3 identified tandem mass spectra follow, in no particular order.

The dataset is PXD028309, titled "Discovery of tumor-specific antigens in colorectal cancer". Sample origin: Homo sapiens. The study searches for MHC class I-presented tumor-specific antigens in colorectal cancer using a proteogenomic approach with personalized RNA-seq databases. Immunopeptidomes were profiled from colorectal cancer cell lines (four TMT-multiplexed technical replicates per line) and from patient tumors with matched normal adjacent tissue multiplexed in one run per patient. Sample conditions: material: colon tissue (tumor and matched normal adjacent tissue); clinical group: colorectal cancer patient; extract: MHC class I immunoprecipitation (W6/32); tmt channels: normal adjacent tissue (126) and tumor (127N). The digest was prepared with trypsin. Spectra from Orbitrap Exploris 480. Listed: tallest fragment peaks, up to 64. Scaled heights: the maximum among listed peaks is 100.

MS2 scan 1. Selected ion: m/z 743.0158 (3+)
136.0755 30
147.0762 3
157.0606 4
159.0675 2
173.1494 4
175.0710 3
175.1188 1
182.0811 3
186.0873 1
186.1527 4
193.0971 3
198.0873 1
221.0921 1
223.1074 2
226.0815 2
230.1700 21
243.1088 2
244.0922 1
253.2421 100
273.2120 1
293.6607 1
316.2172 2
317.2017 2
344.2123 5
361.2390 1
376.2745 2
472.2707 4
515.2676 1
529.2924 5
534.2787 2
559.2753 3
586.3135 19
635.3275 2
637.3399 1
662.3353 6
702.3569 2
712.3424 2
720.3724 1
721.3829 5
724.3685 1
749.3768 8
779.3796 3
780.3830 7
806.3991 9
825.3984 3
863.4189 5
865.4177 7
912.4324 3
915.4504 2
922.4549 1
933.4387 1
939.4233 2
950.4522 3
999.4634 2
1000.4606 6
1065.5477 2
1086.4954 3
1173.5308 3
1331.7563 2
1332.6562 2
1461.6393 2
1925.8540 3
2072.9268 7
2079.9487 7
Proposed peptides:
* (+229.16)-NQGGYGGSSSSSSYGSGRRF (confidence 90%)
Ions assigned: b_1 +(+229.16)-N (344.21), b_2 +Q (472.27), b_3 +G (529.29), b_4 +G (586.31), b_5 +Y (749.38), b_6 +G (806.40), b_7 +G (863.42), b_8 +S (950.45), y_6-NH3 (662.34), y_7-NH3 (825.40), y_8-NH3 (912.43), y_9-NH3 (999.46), y_10-NH3 (1086.50), y_11-NH3 (1173.53), y_15-NH3 (1461.64), a_1 (316.22), a_5 (721.38), a_8 (922.45), int(QGG) (243.11), immonium Y (136.08), whole tag (230.17)

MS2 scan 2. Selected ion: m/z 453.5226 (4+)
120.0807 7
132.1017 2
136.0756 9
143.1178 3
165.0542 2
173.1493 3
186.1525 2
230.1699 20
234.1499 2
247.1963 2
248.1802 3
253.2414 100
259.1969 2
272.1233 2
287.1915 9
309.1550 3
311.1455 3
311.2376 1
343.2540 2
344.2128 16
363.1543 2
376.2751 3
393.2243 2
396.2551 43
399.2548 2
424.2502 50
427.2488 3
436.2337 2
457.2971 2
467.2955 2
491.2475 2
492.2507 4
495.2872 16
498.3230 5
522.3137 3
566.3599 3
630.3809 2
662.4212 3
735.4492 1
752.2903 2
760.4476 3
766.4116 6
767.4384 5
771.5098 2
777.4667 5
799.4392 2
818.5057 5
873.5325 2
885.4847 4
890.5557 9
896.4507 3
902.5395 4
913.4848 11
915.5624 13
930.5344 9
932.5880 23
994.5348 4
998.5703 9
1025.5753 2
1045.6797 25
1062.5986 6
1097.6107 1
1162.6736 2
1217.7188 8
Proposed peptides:
* (+229.16)-GHAVGDIPGVRFK(+229.16) (confidence 99%)
Ions assigned: y_1 +K(+229.16) (376.28), y_6 (932.59), y_7 +I (1045.68), y_9 +GD (1217.72), b_1 +(+229.16)-G (287.19), b_2 +H (424.25), b_3 +A (495.29), y_3-NH3 (662.42), y_5-NH3 (818.51), y_6-NH3 (915.56), a_1 (259.20), a_2 (396.26), a_3 (467.30), int(VGD) (272.12), immonium F (120.08), whole tag (230.17)

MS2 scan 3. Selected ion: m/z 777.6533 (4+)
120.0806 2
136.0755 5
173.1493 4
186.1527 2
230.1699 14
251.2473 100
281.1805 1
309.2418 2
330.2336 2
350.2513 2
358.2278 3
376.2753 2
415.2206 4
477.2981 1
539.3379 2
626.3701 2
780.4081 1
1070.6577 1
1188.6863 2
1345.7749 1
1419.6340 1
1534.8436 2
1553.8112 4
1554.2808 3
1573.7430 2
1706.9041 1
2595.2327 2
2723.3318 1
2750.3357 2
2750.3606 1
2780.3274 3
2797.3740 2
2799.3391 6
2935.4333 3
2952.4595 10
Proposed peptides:
* (+229.16)-QFTSSTSYNRGDSTFESK(+229.16)SYK(+229.16) (confidence 90%)
Ions assigned: y_1 +K(+229.16) (376.28), y_2 +Y (539.34), y_3 +S (626.37), y_5 +SK(+229.16) (1070.66), y_9 (1534.84), y_11 +GD (1706.90), y_20 (2750.36), b_1 +(+229.16)-Q (358.23), b_5 (780.41), b_12 (1573.74), a_1 (330.23), a_2 (477.30), immonium F (120.08), immonium Y (136.08), whole tag (230.17)